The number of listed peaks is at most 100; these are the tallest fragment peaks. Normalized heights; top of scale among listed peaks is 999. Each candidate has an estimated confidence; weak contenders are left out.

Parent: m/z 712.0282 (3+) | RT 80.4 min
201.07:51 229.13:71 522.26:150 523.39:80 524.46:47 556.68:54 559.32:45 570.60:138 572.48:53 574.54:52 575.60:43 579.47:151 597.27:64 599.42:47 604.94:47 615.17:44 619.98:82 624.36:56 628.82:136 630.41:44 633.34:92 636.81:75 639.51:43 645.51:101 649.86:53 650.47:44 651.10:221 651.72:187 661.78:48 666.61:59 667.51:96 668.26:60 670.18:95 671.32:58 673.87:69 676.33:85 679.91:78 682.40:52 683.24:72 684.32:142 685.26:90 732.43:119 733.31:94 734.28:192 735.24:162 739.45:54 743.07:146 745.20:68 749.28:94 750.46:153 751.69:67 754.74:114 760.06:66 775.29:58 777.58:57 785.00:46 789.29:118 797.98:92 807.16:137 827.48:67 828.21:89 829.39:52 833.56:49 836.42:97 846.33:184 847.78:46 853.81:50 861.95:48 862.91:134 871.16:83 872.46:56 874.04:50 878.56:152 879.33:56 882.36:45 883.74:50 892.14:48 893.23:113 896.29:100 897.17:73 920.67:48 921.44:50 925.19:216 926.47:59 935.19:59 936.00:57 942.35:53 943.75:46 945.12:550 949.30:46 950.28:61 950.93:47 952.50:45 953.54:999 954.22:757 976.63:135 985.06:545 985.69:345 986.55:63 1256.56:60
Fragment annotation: 522.26 [y5+], 650.47 [y6+], 749.28 [y7+], 878.56 [y8+], 604.94 [y11++], 789.29 [y14++], 846.33 [y15++], 896.29 [y16++], 925.19 [y17++], 953.54 [y18++], 229.13 [b2+], 827.48 [b8+], 926.47 [b9+], 579.47 [b11++], 1256.56 [b12+], 628.82 [b12++], 743.07 [b14++], 807.16 [b15++], 985.06 [b19++], 633.34 [y6-NH3+], 645.51 [y12-H2O++], 619.98 [b12-H2O++], 684.32 [b13-H2O++], 797.98 [b15-H2O++], 201.07 [a2+], 732.43 [y13++ or y7-NH3+]
What it could be:
1) DLGGTNLRVC(+57.02)AVEVQGNGKF (high, 99%)
Formula: C90H148N28O30S
Precursor error: -0.4 ppm
Explained intensity: 38%
Bond coverage: 13 of 19
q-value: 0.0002
Protein: Hexokinase-1 (hxk1, Q09756)
Position in protein: 90-109
Precursor neutral mass: 2133.063 Da
Stretches of unproven order: D1-L2, L7-R8, C10-A11, G16-K19

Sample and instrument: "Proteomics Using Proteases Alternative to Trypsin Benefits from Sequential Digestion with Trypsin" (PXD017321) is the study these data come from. Taxonomy: Schizosaccharomyces pombe OY26. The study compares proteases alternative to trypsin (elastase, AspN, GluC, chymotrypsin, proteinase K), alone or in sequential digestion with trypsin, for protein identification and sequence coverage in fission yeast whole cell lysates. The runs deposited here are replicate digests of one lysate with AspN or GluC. The sample: strain: oy26; material: whole cell lysate; extract: in-gel digest with AspN. The digesting enzyme was Asp-N. The fragmentation method was CID, and the measurements were made on LTQ Orbitrap Elite. The fragment scans are low resolution (about ±0.5 m/z).